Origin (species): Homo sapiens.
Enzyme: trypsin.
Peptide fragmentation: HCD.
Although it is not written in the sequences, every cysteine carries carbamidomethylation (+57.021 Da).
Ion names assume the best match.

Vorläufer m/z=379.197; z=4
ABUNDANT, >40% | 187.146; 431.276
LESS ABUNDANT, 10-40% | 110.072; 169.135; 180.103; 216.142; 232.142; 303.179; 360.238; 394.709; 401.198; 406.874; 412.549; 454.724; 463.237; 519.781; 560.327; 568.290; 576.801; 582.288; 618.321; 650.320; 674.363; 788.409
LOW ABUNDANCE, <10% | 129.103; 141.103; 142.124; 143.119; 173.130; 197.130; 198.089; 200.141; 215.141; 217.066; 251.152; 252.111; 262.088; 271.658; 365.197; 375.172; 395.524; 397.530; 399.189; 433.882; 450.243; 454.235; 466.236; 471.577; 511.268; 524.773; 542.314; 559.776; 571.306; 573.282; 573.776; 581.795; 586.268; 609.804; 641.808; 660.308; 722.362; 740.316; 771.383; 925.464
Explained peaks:
imm. H: 110.072
y1-18: 129.103
a2: 187.146
b2-18: 197.130
b2: 215.141
y4^2: 216.142
int. LH: 251.152
int. HN: 252.111
int. M[Oxidation]N: 262.088
y5-18^2: 271.658
y3: 360.238
int. NLH: 365.197
int. LM[Oxidation]N: 375.172
y7^2: 394.709
y4: 431.276
y11^3: 433.882
y8-18^2: 454.235
y8-17^2: 454.724
y8^2: 463.237
y12^3: 471.577
y9-17^2: 511.268
y9^2: 519.781
y5-18: 542.314
y10-17^2: 568.290
y10^2: 576.801
y11-64^2: 618.321
y11-17^2: 641.808
y11^2: 650.320
y6: 674.363
y7-17: 771.383
y7: 788.409
y8: 925.464
Possible identities:
- TLM[Oxidation]NLHNNEAGRK, 99%
Mods: oxidation on M3; Explained intensity: 66%; From protein: Protein Wnt-7a (WNT7A, O00755); Residues: 178-190; Protein's organism: Homo sapiens; Observed mass: 1512.759 Da; Order taken from the database: N8-E9, G11-K13